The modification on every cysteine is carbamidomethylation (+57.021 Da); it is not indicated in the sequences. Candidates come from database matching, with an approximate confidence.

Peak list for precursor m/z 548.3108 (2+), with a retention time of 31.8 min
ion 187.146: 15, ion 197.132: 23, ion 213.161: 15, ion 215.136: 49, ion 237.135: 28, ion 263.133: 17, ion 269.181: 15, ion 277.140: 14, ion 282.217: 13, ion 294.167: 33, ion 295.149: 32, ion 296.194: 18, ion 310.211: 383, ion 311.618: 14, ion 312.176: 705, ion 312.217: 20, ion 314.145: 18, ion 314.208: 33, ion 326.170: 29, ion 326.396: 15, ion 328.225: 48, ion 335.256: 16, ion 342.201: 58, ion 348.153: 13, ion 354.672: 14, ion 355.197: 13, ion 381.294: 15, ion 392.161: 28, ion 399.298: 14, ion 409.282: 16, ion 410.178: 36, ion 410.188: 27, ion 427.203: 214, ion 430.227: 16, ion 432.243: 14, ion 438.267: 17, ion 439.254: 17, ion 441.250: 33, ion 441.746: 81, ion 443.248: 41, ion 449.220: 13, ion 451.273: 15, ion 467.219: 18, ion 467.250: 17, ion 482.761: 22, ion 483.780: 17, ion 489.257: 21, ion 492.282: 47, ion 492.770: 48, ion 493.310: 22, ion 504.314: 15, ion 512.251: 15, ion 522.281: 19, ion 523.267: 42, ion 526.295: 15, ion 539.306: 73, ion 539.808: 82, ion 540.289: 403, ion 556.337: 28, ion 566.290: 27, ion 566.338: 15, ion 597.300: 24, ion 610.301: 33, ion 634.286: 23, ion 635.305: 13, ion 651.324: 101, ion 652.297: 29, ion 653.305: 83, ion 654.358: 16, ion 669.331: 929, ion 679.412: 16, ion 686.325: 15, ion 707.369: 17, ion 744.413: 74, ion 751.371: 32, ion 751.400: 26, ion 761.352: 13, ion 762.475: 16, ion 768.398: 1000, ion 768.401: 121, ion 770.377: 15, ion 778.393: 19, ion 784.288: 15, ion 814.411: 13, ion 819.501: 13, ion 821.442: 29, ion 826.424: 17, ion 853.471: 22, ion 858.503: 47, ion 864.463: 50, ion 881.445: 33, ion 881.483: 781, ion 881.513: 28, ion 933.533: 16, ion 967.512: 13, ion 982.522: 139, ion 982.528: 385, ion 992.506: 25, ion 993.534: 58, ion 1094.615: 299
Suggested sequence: LTLVELDHR
Probability correct: 99%
Modified residues: none
Formula: C48H82N14O15
Monoisotopic mass: 1094.6084 Da
Mass error: -1.2 ppm
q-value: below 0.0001
Organism: Caulobacter vibrioides
Stretches of unproven order: H8-R9
Peak labels:
* 312.176 = y2 +HR
* 427.203 = y3 +D
* 540.289 = y4 +L
* 669.331 = y5 +E
* 768.401 = y6 +V
* 881.483 = y7 +L
* 441.250 = y7(2+)
* 982.528 = y8 +T
* 215.136 = b2 +LT
* 328.225 = b3 +L
* 556.337 = b5 +VE
* 294.167 = y2-H2O
* 295.149 = y2-NH3
* 410.178 = y3-NH3
* 522.281 = y4-H2O
* 523.267 = y4-NH3
* 651.324 = y5-H2O
* 652.297 = y5-NH3
* 326.170 = y5-H2O(2+)
* 751.371 = y6-NH3
* 864.463 = y7-NH3
* 432.243 = y7-H2O(2+)
* 482.761 = y8-H2O(2+)
* 197.132 = b2-H2O
* 310.211 = b3-H2O
* 409.282 = b4-H2O
* 187.146 = a2
* 539.306 = precursor-H2O(2+)
* 539.808 = precursor-NH3(2+)
* 213.161 = internal LV
* 296.194 = internal TLV-H2O
* 314.208 = internal TLV
* 342.201 = internal LVE
* 443.248 = internal TLVE

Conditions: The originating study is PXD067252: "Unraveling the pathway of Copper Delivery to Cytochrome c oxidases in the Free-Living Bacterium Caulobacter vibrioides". The biological material was derived from Caulobacter vibrioides NA1000. The sample: strain: NA1000; material: whole cells. The proteins underwent trypsin digestion. Measurements were performed with timsTOF Pro as the instrument.